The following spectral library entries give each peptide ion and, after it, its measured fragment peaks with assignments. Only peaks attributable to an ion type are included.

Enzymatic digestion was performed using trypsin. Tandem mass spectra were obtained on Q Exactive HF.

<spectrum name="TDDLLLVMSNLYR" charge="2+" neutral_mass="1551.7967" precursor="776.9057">
<mzs>136.076 175.119 201.123 217.082 229.118 304.114 332.109 417.199 445.193 558.276 652.342 783.383 882.451 995.535 1108.619</mzs>
<intensities>40 23 62 25 14 14 74 15 33 19 21 63 92 100 38</intensities>
<ann>"Imm-Y" "y1" "internal-DL-CO" "b2" "internal-DL" "a3" "b3" "a4" "b4" "b5" "y5" "y6" "y7" "y8" "y9"</ann>
</spectrum>
Chance of being right: 0.99